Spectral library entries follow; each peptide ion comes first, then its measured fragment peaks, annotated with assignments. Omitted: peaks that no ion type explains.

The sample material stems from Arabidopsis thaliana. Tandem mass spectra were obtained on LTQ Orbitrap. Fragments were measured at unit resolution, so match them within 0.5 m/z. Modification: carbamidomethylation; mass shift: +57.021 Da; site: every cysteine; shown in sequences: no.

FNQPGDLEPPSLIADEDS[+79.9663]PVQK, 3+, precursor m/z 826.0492
390.1=3 (b3);
471.4=4 (y4);
638.4=4 (y5);
659.2=3 (b6);
705.1=7 (b13++);
772.3=8 (b7);
779.6=5 (y14-H2O++);
788.7=100 (y14++);
793.6=48 (p-H3PO4+++);
853.1=8 (y15++);
884.4=12 (b8-NH3);
901.5=37 (b8);
902.7=11 (b8 iso1);
997.7=8 (y8);
1044.3=5 (y19++);
1068.5=7 (y9);
1101.6=4 (b20++);
1295.9=4 (b12);
1408.7=4 (b13)
Confidence: 0.99

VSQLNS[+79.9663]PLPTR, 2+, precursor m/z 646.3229
373.3=71 (y3);
374.3=11 (y3 iso1);
428.3=7 (b4);
524.4=11 (b5-H2O);
542.5=14 (b5);
553.5=43 (y9++);
583.5=42 (y5);
584.5=18 (y5 iso1);
596.9=30 (y10++);
597.6=100 (p-H3PO4++);
637.3=68 (p-H2O++);
652.6=8 (y6-H3PO4);
750.6=18 (y6);
751.6=10 (y6 iso1);
766.7=8 (y7-H3PO4);
821.4=22 (b8-H3PO4);
864.6=44 (y7);
865.6=7 (y7 iso1);
919.5=16 (b8);
977.6=21 (y8);
978.6=7 (y8 iso1)
Confidence: 0.99